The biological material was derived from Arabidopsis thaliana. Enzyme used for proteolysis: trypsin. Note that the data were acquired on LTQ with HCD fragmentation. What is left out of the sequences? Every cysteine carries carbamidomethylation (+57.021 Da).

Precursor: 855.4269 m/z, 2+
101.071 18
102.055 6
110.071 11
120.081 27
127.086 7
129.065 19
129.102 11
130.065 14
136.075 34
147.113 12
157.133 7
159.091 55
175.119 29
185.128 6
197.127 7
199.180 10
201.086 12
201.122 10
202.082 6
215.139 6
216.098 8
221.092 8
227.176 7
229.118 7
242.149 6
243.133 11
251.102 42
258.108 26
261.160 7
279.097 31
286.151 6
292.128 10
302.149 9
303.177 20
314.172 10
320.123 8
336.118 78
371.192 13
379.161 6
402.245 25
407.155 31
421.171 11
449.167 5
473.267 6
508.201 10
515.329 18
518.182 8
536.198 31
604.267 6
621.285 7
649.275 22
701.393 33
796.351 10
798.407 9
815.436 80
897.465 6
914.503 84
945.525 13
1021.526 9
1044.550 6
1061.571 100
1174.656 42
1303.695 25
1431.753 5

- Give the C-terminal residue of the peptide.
  R = arginine.

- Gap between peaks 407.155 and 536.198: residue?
  Subtraction gives 129.043, which matches the residue mass of glutamate (E) (129.043).

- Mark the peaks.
  175.119 y1; 303.177 y2; 402.245 y3; 515.329 y4; 701.393 y6; 815.436 y7; 914.503 y8; 1061.571 y9; 1174.656 y10; 1303.695 y11; 1431.753 y13; 279.097 b2; 336.118 b3; 407.155 b4; 536.198 b5; 649.275 b6; 796.351 b7; 286.151 y2-NH3; 798.407 y7-NH3; 1044.550 y9-NH3; 251.102 a2; 379.161 a4; 508.201 a5; 621.285 a6; 129.065 internal GA; 201.086 internal AE; 215.139 internal EL-CO; 221.092 internal YG; 243.133 internal EL; 258.108 internal GAE; 261.160 internal LF; 292.128 internal YGA; 314.172 internal AEL; 371.192 internal GAEL; 421.171 internal YGAE; 101.071 imm. Q; 102.055 imm. E; 120.081 imm. F; 136.075 imm. Y

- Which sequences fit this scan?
  1. DYGAELFVNGEIVQR | 99%